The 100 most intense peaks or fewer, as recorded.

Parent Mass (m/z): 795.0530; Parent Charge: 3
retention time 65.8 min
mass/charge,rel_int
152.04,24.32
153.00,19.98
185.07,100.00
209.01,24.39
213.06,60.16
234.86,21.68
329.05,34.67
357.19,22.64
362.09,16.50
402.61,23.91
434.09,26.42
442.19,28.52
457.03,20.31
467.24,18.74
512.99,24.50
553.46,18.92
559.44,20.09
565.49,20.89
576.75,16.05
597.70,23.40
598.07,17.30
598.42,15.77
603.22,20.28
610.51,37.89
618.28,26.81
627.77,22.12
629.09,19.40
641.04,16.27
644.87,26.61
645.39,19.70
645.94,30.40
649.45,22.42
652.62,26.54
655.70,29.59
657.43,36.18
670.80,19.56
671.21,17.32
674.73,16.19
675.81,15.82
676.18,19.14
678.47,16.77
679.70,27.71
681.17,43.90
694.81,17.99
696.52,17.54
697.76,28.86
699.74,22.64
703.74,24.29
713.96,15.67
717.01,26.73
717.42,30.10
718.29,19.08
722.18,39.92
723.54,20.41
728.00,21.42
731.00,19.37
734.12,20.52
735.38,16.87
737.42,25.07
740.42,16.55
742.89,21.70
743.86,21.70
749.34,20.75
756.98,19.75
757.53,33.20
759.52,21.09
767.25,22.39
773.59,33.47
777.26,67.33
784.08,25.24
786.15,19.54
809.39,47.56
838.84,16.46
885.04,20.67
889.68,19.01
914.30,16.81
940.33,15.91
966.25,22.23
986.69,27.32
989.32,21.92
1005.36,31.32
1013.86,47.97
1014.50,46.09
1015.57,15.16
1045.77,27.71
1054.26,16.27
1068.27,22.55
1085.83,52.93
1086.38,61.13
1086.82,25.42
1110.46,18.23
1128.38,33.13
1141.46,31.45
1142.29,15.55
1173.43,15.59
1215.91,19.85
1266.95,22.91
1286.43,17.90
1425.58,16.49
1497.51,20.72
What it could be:
1. VIGSPDPYGKQIDGM[Oxidation]GAATSSTSK - 90%
Formula: C100H163N27O38S | Calculated monoisotopic mass: 2382.1373 Da | Mass error: -0.1 ppm | Explained intensity: 22% | Bonds covered: 8 of 23 | Neutral mass: 2382.137 Da | Residues the ladder does not order: V1-I2, G3-S4, P5-G9, Q11-I12, D13-M15, G16-A17, T19-K24
Explained peaks:
610.51 → y6
681.17 → y7
809.39 → y9
1128.38 → y12
1497.51 → y15
749.34 → y15++
1013.86 → y20++
1086.38 → y22++
213.06 → b2
357.19 → b4
1014.50 → b10
185.07 → a2
1015.57 → b10 isotope

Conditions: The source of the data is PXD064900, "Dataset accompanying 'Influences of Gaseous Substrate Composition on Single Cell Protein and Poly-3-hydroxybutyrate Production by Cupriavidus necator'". Sample origin: Cupriavidus necator H16. Sample details: strain: H16 (ATCC 17699); material: cell pellet; medium: defined minimal medium DSM 55 modified. The protease used was trypsin. The spectra were recorded on Orbitrap Fusion Lumos. Fragments were measured at unit resolution, so match them within 0.5 m/z.